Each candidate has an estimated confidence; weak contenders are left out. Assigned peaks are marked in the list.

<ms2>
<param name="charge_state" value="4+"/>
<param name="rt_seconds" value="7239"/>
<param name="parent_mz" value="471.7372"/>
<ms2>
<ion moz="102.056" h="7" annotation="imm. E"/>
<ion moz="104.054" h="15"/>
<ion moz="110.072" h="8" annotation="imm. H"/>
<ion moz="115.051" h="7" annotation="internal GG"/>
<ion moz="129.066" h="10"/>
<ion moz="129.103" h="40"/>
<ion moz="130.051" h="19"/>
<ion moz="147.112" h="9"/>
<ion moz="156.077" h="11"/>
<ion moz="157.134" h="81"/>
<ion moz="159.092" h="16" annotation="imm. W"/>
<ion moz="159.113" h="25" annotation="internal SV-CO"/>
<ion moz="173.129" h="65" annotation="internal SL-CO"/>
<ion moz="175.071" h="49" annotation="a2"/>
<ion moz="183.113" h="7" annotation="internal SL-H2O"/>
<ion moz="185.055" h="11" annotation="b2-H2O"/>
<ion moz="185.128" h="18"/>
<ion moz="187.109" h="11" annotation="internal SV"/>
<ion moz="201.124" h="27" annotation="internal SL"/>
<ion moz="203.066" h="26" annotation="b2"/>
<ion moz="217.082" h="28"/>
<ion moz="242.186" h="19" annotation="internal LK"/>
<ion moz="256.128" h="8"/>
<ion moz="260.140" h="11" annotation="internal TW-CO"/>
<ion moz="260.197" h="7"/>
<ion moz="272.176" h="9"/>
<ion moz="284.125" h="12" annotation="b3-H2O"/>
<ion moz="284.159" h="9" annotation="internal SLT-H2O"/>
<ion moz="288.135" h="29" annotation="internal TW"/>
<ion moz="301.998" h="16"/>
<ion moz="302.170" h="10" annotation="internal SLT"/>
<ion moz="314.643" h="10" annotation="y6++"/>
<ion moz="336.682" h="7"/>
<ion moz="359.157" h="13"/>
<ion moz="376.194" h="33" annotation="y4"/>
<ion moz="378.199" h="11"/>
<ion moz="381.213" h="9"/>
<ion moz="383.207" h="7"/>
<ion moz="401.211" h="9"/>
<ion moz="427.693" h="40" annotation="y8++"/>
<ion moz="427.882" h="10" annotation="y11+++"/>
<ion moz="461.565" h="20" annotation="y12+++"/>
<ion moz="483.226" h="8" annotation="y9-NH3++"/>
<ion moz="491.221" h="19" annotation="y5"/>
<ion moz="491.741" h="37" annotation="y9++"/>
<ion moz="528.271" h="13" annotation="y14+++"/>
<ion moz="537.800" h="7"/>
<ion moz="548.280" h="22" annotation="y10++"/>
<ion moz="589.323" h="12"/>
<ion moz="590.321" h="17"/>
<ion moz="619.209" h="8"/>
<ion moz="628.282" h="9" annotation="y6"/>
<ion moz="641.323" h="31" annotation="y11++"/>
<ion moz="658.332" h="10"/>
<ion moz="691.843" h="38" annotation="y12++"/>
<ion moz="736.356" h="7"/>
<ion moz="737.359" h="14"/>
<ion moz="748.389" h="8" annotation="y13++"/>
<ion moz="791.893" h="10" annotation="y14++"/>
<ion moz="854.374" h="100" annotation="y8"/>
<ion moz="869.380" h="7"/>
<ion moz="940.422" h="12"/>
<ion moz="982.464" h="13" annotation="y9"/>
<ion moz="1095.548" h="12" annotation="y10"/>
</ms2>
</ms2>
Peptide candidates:
  DSVSLTWLKPEHDGGSR (very strong, 99%)
Elemental formula: C81H126N24O28
Calculated monoisotopic mass: 1882.9173 Da
Error: +1.2 ppm
Bond coverage: 11 of 16
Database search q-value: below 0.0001
Residues whose order the peaks leave open: D1-S2, P10-E11, G14-R17

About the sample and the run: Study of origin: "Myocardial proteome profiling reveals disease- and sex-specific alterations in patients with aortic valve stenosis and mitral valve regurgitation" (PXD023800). Organism: Homo sapiens. Protein cleavage by trypsin. How were the ions fragmented? By HCD.